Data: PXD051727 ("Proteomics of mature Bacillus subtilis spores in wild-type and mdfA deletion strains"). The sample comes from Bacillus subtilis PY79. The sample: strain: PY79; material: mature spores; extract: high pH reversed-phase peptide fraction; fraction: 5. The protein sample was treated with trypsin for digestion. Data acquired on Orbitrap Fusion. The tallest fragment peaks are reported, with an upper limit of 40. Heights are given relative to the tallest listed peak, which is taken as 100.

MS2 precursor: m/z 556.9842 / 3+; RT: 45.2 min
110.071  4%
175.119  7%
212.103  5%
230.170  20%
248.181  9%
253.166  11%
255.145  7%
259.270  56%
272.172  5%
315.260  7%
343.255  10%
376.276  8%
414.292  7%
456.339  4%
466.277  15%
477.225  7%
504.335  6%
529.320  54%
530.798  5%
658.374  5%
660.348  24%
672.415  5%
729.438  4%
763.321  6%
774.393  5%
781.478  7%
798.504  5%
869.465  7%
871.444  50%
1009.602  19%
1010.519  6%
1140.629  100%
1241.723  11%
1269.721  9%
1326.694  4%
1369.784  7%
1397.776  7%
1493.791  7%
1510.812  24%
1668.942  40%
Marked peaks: 175.119 is y1+ +R, 272.172 is y2+ +P, 660.348 is y5+ +PYQ, 774.393 is y6+ +N, 871.444 is y7+ +P, 1140.629 is y9+ +LR, 1326.694 is y11+ +AD, 343.255 is b1+ +(tmt)-I, 414.292 is b2+ +A, 529.320 is b3+ +D, 798.504 is b5+ +LR, 1009.602 is b7+ +PN, 1269.721 is b9+ +PY, 1397.776 is b10+ +Q, 255.145 is y2-NH3+, 1010.519 is y8-NH3+, 781.478 is b5-NH3+, 315.260 is a1+, 1241.723 is a9+, 1369.784 is a10+, 1668.942 is parent+, 212.103 is internal PN, 230.170 is tag ion
Candidate: (tmt)-IADLRPNPYQPR (confident, 99%)
Explained intensity: 69% | Residues whose order the peaks leave open: L4-R5, P8-Y9